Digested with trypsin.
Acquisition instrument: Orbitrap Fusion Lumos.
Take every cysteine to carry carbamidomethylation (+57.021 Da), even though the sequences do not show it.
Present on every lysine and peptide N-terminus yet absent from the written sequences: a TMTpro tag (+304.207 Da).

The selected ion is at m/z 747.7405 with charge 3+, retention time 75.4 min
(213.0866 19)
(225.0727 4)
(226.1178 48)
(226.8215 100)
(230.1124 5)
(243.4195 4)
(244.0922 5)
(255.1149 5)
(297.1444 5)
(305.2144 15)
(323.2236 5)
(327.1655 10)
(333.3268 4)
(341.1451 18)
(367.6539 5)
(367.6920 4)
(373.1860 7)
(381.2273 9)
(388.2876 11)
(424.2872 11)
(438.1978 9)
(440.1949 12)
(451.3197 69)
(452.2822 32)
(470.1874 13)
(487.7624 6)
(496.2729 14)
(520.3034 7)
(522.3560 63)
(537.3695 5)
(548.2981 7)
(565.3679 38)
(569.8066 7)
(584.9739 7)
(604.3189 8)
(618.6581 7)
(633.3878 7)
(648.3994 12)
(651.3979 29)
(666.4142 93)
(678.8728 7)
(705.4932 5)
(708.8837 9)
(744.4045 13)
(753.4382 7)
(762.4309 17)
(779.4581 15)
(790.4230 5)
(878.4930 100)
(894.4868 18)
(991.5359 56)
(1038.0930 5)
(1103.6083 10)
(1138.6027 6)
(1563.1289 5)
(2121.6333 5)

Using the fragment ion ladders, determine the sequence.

Precursor m/z 747.7405 at 3+ works out to 2240.200 Da neutral mass.

y series, C-terminal residue first, counted from water plus a proton (19.018):
y1 451.3197: +432.3019 = K(+304.21)
y2 522.3560: +71.0363 = A
y3 651.3979: +129.0419 = E
y4 779.4581: +128.0602 = Q
y5 894.4868: +115.0287 = D
y6 991.5359: +97.0491 = P
y7 1138.6027: +147.0668 = F
Delta mass, final y ion to intact peptide (MH+): 1102.60 = residues left unassigned

Series: b; read from: N-terminus; start: a proton (1.007):
b1 452.2822: +451.2749 = F with the terminal +304.21
b2 565.3679: +113.0857 = L/I
b3 666.4142: +101.0463 = T
b5 878.4930: +212.0788 = a gap that could be D + P
b7 1103.6083: +225.1153 = a gap that could be P + Q

From these steps alone: FLT<gap 212.0788><gap 225.1153>FPDQEAK. L is written for L/I.

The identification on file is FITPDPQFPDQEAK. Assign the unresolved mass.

212.0788 Da is PD, whose residues add up to 212.080.
225.1153 Da is PQ, whose residues add up to 225.111.
Calculated mass 2240.197 Da; observed 2240.200 Da.

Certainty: firm, 99%
Ion assignments: {"451.3197": "y1 +K", "522.3560": "y2 +A", "651.3979": "y3 +E", "779.4581": "y4 +Q", "894.4868": "y5 +D", "991.5359": "y6 +P", "496.2729": "y6++", "1138.6027": "y7 +F", "569.8066": "y7++", "452.2822": "b1 +F", "565.3679": "b2 +I", "666.4142": "b3 +T", "878.4930": "b5 +PD", "1103.6083": "b7 +PQ", "633.3878": "y3-H2O", "762.4309": "y4-NH3", "381.2273": "y4-H2O++", "487.7624": "y6-NH3++", "648.3994": "b3-H2O", "424.2872": "a1", "537.3695": "a2", "213.0866": "internal PD", "226.1178": "internal PQ", "244.0922": "internal DQ", "341.1451": "internal DPQ", "373.1860": "internal PQF", "438.1978": "internal PDPQ", "470.1874": "internal PDQE", "305.2144": "whole tag"}